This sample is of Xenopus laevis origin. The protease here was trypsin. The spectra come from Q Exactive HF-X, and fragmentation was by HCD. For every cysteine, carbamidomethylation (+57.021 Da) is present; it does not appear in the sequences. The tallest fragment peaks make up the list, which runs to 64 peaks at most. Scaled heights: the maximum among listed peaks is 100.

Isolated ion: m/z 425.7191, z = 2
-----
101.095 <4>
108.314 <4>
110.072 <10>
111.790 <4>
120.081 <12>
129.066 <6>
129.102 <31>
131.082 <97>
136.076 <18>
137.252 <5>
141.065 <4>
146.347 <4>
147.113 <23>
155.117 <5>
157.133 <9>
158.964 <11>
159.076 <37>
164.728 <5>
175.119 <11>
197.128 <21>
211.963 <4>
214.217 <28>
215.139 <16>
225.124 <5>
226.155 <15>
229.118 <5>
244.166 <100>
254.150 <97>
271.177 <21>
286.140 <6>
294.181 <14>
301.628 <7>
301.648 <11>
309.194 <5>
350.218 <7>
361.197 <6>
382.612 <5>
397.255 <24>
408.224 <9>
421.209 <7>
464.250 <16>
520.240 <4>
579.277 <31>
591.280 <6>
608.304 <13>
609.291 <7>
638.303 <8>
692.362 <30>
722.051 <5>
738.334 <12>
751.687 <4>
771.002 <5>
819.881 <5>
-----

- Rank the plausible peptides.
  * SALDGYPK, probability 0.98

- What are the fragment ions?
  * 147.113 = y1
* 244.166 = y2
* 464.250 = y4
* 579.277 = y5
* 692.362 = y6
* 159.076 = b2
* 129.102 = y1-H2O
* 226.155 = y2-H2O
* 141.065 = b2-H2O
* 254.150 = b3-H2O
* 131.082 = a2
* 229.118 = int(LD)
* 286.140 = int(LDG)
* 136.076 = imm. Y

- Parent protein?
  SMB domain-containing protein (XELAEV_18011715mg, A0A974HXH4), residues 74 to 81.

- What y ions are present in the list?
  y1, y2, y4, y5 and y6.

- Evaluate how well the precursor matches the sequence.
  Theoretical m/z 425.7189; mass error +0.5 ppm.

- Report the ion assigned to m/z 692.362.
  That's y6 at m/z 692.362, in other words the last 6 residues (LDGYPK), charge 1+.